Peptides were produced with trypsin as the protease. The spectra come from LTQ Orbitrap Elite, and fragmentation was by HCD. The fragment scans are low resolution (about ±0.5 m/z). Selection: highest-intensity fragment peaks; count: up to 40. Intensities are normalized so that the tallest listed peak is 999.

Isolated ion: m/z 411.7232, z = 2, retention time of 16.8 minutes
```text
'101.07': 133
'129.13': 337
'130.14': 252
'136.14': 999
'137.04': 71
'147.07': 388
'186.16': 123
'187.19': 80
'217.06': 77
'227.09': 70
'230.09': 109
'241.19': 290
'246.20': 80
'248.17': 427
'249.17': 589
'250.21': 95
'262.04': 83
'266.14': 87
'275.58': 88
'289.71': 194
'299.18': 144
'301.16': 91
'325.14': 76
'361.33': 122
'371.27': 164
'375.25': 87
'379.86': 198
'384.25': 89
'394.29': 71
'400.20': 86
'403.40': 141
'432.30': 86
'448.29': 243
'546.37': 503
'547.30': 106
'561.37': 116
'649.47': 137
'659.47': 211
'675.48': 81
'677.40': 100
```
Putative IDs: {"M[Oxidation]NISITK": "99%"}
Elemental formula: C34H63N9O12S
Error: +0.2 ppm
Bond coverage: 6 of 6
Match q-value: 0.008
Organism: Ruminiclostridium cellulolyticum
Stretches of unproven order: none
Ion assignments:
147.07 y_1
248.17 y_2
361.33 y_3
448.29 y_4
561.37 y_5
675.48 y_6
262.04 b_2
375.25 b_3
129.13 y_1-H2O